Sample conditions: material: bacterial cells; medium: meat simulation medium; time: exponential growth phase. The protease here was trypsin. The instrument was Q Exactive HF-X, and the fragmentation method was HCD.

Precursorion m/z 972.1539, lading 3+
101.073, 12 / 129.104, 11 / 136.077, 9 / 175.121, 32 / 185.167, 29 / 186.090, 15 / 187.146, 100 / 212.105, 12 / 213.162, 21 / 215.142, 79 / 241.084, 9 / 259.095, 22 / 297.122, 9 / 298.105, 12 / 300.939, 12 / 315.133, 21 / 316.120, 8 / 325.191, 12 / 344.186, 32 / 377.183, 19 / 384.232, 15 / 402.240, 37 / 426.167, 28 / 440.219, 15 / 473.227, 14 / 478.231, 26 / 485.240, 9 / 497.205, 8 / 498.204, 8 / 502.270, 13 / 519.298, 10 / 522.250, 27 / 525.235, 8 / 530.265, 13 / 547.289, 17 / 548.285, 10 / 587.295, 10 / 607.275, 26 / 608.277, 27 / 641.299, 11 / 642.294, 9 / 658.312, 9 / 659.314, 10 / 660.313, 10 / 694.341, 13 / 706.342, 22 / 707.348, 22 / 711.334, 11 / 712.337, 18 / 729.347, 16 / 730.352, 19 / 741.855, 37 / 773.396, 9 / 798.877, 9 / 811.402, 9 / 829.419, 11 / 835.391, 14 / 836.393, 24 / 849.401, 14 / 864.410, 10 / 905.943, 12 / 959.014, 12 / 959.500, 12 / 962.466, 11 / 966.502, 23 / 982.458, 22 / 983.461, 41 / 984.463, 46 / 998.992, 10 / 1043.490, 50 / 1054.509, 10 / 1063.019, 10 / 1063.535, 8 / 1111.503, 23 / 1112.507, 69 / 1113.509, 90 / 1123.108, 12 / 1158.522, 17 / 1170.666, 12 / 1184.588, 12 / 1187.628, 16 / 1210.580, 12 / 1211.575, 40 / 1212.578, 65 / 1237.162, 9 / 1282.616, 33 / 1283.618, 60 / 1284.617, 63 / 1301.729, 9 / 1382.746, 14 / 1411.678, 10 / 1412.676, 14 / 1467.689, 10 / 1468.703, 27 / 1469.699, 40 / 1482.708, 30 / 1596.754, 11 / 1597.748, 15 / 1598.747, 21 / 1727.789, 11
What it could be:
1. VLGNYGSVQSVITNPNIDPHDYEPSAK, very likely, 90%
Modified residues: none | Monoisotopic mass: 2913.4145 Da | Precursor mass error: +8.7 ppm | Explained intensity: 23% | Cleavages seen: 13 of 26 | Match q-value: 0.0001 | Stretches of unproven order: V1-L2, G3-N4, G6-V8, S10-V11, P15-I17, P19-D21, Y22-E23, P24-K27
Fragment annotation: imm(Q) = 101.073 | y1-H2O = 129.104 | imm(Y) = 136.077 | a2 = 185.167 | b2 = 213.162 | b4 = 384.232 | y4 = 402.240 | a5 = 519.298 | y9 2+ = 522.250 | b5-NH3 = 530.265 | b5 = 547.289 | b6-NH3 = 587.295 | y6 = 694.341 | y13 2+ = 741.855 | b8-NH3 = 773.396 | y14 2+ = 798.877 | y15 2+ = 849.401 | y16 2+ = 905.943 | y18 2+ = 998.992 | y9 = 1043.490 | y19-NH3 2+ = 1054.509 | y19 2+ = 1063.019 | y10 = 1158.522 | y22 2+ = 1184.588 | y13 = 1482.708 | y14 = 1596.754 | y14 M+1 = 1597.748 | y14 M+2 = 1598.747